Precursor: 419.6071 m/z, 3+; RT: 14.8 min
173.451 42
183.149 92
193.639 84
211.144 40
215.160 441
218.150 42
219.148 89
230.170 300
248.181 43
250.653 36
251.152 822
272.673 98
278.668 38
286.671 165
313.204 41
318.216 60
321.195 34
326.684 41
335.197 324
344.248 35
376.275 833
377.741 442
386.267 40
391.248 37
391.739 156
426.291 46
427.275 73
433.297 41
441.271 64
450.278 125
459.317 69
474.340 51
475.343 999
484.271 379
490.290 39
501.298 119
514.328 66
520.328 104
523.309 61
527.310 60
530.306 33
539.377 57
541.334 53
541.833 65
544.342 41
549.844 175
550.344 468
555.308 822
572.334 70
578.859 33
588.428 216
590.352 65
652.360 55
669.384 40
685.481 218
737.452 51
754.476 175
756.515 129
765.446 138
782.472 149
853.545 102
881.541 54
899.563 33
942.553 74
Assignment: [TMT6plex]-RDAPIVK[TMT6plex]
How sure: confident
Alternative assignments: none found
Modifications: a TMT 6/10/11-plex tag on the N-terminus and a TMT 6/10/11-plex tag on K7
Molecular formula: C51[13C]8H103N13[15N]2O14
Calculated monoisotopic mass: 1255.8018 Da
Matched intensity: 67%
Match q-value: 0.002
Observed mass: 1255.799 Da
Termini: one end was not made by the enzyme
Order not shown by the fragments: none
Ion assignments: 376.275 -> y1, 475.343 -> y2, 588.428 -> y3, 685.481 -> y4, 756.515 -> y5, 386.267 -> b1, 193.639 -> b1++, 501.298 -> b2, 251.152 -> b2++, 572.334 -> b3, 286.671 -> b3++, 669.384 -> b4, 335.197 -> b4++, 782.472 -> b5, 391.739 -> b5++, 881.541 -> b6, 441.271 -> b6++, 427.275 -> y6-H2O++, 484.271 -> b2-NH3, 555.308 -> b3-NH3, 652.360 -> b4-NH3, 326.684 -> b4-NH3++, 765.446 -> b5-NH3, 544.342 -> a3, 754.476 -> a5, 853.545 -> a6, 183.149 -> int PI-CO, 211.144 -> int PI, 230.170 -> whole tag

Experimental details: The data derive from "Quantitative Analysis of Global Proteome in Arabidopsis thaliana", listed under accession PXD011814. Organism: Arabidopsis thaliana. Recorded for this sample: material: seedling. Cleavage enzyme: trypsin. Instrument = Q Exactive; fragmentation = HCD.